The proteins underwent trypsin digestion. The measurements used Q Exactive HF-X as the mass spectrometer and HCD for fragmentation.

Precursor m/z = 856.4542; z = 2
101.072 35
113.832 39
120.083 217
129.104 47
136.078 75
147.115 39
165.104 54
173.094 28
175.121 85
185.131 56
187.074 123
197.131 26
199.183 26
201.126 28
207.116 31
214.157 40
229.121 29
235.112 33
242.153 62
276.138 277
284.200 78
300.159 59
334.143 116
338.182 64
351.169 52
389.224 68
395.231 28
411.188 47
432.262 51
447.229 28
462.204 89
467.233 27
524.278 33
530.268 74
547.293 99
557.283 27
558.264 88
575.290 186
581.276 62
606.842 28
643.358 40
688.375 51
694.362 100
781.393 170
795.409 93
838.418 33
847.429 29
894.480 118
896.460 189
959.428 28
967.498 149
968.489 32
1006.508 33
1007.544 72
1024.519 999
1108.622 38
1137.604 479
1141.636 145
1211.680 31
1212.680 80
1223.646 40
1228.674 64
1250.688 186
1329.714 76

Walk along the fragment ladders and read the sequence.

The neutral mass is 1710.894 Da for the 2+ precursor at m/z 856.4542.

For the y series, read from the C-terminus and start from water plus a proton (19.018):
y1 175.121: +156.103 = R
y3 467.233: +292.112 = a mass that would fit E + Y
y4 581.276: +114.043 = N
y5 694.362: +113.086 = L/I
y6 795.409: +101.047 = T
y7 896.460: +101.051 = T
y8 967.498: +71.038 = A
y9 1024.519: +57.021 = G
y10 1137.604: +113.085 = L/I
y11 1250.688: +113.084 = L/I
Taking the last y ion from MH+ leaves 461.21 = an unread stretch

Reading from the N-terminal end, the b series starts at a proton (1.007):
b? 187.074: +186.067 = a mass that would fit W, or A + D, or E + G
b? 334.143: +147.069 = F
b? 462.204: +128.061 = Q
b? 575.290: +113.086 = L/I
b? 688.375: +113.085 = L/I

These singly charged ions give only part of the sequence: (186.067 Da)FQLLGATTLN(292.112 Da)R. Leu and Ile weigh the same, so both are written L.

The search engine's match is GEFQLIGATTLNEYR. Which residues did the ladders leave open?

186.067 Da is GE, whose residues add up to 186.064.
292.112 Da is EY, whose residues add up to 292.106.
Its calculated mass is 1710.858 Da, and the precursor gives 1710.894.

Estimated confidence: 0.90
Fragment matches: 1024.52 y9; 1137.60 y10; 276.14 int. FQ; 120.08 Imm-F; 896.46 y7; 575.29 b5; 1250.69 y11; 967.50 y8; 187.07 b2; 334.14 b3; 694.36 y5; 547.29 a5; 795.41 y6; 462.20 b4; 558.26 b5-NH3; 175.12 y1; 136.08 Imm-Y; 389.22 int. FQL; 581.28 y4; 242.15 int. QL; 688.38 b6; 214.16 int. QL-CO; 101.07 Imm-Q; 1006.51 y9-H2O; 173.09 int. AT; 467.23 y3; 557.28 b5-H2O
Probable second peptide in the scan: IAVVTSPTGAVIEDIAR (2+, m/z 856.50): 185.13 b2; 284.20 b3; 1141.64 y11; 1228.67 y12; 1329.71 y13